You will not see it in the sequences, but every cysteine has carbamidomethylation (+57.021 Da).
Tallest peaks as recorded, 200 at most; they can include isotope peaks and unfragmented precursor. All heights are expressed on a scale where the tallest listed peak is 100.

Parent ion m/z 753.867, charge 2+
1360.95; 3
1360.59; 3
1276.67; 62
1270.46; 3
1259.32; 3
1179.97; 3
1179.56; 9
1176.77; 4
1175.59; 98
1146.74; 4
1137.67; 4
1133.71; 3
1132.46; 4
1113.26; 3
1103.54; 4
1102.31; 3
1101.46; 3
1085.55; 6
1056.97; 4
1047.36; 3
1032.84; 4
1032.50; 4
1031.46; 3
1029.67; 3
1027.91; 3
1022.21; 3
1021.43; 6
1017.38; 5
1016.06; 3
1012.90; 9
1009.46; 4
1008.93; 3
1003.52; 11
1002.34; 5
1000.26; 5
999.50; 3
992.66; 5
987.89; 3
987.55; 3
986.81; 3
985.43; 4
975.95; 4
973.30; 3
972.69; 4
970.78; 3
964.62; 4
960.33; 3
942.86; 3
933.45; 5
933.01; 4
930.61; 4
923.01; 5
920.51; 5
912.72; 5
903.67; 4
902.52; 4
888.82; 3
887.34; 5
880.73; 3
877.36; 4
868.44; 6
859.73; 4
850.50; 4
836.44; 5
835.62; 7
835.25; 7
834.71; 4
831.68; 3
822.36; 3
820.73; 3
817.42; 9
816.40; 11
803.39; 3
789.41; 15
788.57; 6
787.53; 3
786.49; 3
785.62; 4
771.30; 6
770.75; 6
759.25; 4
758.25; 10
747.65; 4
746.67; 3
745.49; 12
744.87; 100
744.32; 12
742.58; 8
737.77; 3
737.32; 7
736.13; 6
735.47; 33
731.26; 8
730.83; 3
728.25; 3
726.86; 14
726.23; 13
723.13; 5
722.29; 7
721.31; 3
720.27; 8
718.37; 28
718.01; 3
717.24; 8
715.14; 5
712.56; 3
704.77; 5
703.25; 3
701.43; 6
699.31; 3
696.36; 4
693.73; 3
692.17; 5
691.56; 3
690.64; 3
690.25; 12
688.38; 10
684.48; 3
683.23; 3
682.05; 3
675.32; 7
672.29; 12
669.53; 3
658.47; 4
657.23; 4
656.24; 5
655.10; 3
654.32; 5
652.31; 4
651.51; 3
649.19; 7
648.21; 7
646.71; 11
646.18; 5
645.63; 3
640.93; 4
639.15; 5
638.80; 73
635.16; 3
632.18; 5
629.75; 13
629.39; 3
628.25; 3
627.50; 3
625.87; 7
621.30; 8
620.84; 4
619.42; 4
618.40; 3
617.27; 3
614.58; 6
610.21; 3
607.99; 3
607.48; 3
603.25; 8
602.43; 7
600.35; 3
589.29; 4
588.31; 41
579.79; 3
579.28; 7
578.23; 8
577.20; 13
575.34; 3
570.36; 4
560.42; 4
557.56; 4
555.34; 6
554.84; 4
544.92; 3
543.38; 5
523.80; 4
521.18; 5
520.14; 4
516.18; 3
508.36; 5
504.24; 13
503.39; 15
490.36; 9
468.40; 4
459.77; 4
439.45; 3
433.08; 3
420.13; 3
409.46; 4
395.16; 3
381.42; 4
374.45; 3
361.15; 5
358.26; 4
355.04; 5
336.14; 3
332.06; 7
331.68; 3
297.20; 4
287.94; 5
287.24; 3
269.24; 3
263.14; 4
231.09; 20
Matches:
  TETPNETLMELTK	confident, 99%
Mods: none; Theoretical neutral mass: 1505.7283 Da; Share of listed intensity explained: 33%; Bonds covered: 6 of 12; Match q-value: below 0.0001; Species: Prymnesium parvum; Order taken from the database: T1-E2, P4-E6, T7-L8, E10-T12
Peak assignments:
| m/z | ion |
|---|---|
| 490.36 | y(4) |
| 621.30 | y(5) |
| 1175.59 | y(10) |
| 588.31 | y(10)²⁺ |
| 1276.67 | y(11) |
| 638.80 | y(11)²⁺ |
| 231.09 | b(2) |
| 332.06 | b(3) |
| 672.29 | b(6) |
| 1017.38 | b(9) |
| 1360.59 | b(12) |
| 603.25 | y(5)-H2O |
| 654.32 | b(6)-H2O |
| 868.44 | b(8)-H2O |
| 744.87 | precursor-H2O²⁺ |
| 1176.77 | y(10) isotope |

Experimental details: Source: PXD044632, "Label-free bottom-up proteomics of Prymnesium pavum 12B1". Species: Prymnesium parvum. Sample details: strain: 12B1; material: lyophilized cell pellet; extract: tryptic peptides (urea/SDS lysate). Proteins were digested with trypsin. Acquisition: CID on Orbitrap Fusion. Fragment m/z values are accurate only to about 0.5.